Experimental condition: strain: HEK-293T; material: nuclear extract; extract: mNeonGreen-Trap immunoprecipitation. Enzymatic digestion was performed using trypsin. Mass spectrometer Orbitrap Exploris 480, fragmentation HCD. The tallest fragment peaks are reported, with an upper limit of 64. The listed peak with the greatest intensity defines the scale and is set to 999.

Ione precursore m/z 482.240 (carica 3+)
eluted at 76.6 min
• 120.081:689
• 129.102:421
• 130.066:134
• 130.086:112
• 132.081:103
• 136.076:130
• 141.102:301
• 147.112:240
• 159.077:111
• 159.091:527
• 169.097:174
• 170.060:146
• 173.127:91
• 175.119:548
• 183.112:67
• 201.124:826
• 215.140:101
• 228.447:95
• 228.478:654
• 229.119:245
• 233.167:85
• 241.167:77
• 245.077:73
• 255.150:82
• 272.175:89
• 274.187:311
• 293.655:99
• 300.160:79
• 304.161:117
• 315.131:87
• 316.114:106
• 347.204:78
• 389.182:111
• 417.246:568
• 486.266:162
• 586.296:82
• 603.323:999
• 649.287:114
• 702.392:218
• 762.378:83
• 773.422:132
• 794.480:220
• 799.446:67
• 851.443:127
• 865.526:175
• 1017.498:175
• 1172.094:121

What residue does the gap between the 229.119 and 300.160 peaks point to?
gap=71.041; residue=alanine (A); residue mass=71.037

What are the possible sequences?
DLAQDEAVWLER, 99%

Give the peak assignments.
ion	m/z
W immonium	159.091
y1	175.119
a2	201.124
b2	229.119
int. DE	245.077
y4-NH3++	293.655
b3	300.160
y2	304.161
int. AQD	315.131
int. DEA	316.114
y3	417.246
y4-NH3	586.296
y4	603.323
y5	702.392
y6	773.422
y8	1017.498

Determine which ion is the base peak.
What appears at m/z 603.323 is y4, namely the last 4 residues (WLER), charge 1+.

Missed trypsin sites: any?
Count: 0.

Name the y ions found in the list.
y1, y2, y3, y4, y5, y6 and y8.

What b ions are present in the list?
b2 and b3.